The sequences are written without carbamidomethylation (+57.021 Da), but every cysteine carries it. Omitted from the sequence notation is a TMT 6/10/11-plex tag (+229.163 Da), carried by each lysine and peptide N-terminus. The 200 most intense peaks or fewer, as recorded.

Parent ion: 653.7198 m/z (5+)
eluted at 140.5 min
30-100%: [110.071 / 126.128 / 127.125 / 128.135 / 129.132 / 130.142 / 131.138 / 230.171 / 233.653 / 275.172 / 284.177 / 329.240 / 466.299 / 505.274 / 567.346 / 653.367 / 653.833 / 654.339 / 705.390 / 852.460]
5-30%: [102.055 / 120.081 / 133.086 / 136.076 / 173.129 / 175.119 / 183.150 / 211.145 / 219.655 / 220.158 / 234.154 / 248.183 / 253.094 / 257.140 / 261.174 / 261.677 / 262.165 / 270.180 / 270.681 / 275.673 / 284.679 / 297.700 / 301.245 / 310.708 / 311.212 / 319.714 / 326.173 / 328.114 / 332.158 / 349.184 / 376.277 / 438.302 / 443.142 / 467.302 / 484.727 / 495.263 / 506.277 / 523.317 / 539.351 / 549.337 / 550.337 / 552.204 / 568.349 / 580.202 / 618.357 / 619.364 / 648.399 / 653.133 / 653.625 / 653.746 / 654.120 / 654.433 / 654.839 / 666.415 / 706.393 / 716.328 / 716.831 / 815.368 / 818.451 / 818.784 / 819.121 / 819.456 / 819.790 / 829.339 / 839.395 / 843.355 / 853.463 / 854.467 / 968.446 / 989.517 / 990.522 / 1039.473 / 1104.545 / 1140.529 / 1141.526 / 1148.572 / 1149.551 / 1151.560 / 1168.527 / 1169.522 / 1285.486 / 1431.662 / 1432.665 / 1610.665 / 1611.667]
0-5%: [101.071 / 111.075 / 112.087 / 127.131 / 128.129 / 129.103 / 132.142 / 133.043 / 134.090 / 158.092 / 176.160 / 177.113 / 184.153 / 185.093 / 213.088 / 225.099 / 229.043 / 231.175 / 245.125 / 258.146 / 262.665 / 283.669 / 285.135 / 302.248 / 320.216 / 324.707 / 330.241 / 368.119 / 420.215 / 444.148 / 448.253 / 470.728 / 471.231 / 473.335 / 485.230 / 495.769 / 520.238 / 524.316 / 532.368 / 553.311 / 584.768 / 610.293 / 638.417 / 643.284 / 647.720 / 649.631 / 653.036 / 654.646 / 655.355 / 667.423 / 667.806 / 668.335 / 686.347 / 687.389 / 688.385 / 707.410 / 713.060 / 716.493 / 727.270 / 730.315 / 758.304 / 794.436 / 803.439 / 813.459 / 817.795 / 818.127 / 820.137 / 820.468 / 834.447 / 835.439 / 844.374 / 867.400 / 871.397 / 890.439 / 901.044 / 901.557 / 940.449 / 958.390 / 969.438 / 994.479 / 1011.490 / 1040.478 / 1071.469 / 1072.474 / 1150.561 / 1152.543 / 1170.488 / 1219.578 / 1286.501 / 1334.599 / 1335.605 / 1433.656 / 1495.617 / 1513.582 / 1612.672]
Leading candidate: VHTVPLDARDGNEAEPDDDHFSIGVSSR
Chance of being right: 0.99
Molecular formula: C135[13C]4H215N40[15N]O50
Theoretical neutral mass: 3263.5646 Da
Error: -0.6 ppm
Share of listed intensity explained: 64%
Cleavages seen: 16 of 27
Source protein: RISC-loading complex subunit TARBP2 (Tarbp2, P97473)
Protein's organism: Mus musculus
Measured neutral mass: 3263.563 Da
Residues the ladder does not order: P5-E15
Assignments:
  102.055 E immonium
  110.071 H immonium
  111.075 H immonium iso1
  112.087 R-NH3 immonium
  120.081 F immonium
  126.128 reporter
  127.125 reporter
  127.131 reporter
  128.129 reporter
  128.135 reporter
  129.132 reporter
  130.142 reporter
  131.138 reporter
  132.142 reporter iso1
  158.092 y1-NH3
  175.119 y1
  183.150 internal PL-CO
  184.153 internal PL-CO iso1
  185.093 internal PD-CO
  211.145 internal PL
  213.088 internal PD
  225.099 internal DH-CO
  230.171 intact tag
  231.175 intact tag iso1
  233.653 b2++
  234.154 b2++ iso1
  245.125 y2-NH3
  253.094 internal DH
  257.140 internal HF-CO
  258.146 internal SIG
  270.180 internal IGV
  275.172 b3-H2O++
  275.673 b3-H2O++ iso1
  284.177 b3++
  284.679 b3++ iso1
  285.135 internal HF
  301.245 a1
  302.248 a1 iso1
  324.707 b4-H2O++
  326.173 internal PLD
  328.114 internal PDD
  329.240 b1
  330.241 b1 iso1
  332.158 y3-NH3
  349.184 y3
  368.119 internal DDH
  438.302 a2
  443.142 internal PDDD
  444.148 internal PDDD iso1
  448.253 y4
  466.299 b2
  467.302 b2 iso1
  495.263 y9++
  495.769 y9++ iso1
  505.274 y5
  506.277 y5 iso1
  539.351 a3
  549.337 b3-H2O
  550.337 b3-H2O iso1
  553.311 internal PLDAR
  567.346 b3
  568.349 b3 iso1
  580.202 internal PDDDH
  610.293 y11++
  618.357 y6
  619.364 y6 iso1
  638.417 a4
  648.399 b4-H2O
  666.415 b4
  667.423 b4 iso1
  667.806 y12++
  668.335 internal PLDARD
  705.390 y7
  706.393 y7 iso1
  716.328 y13++
  716.831 y13++ iso1
  727.270 internal PDDDHF
  834.447 y8-H2O
  835.439 y8-NH3
  852.460 y8
  853.463 y8 iso1
  854.467 y8 iso2
  989.517 y9
  990.522 y9 iso1
  1104.545 y10
  1219.578 y11
  1334.599 y12
  1335.605 y12 iso1
  1431.662 y13
  1432.665 y13 iso1
  1433.656 y13 iso2

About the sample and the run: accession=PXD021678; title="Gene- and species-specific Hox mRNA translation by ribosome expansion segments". Taxonomy: Mus musculus. The sample: strain: C3H/10T1/2; material: cell lysate; extract: 4xS1m aptamer RNA pulldown, RNase A eluate. The digestion used trypsin. Spectra were recorded on LTQ Orbitrap Elite using HCD fragmentation.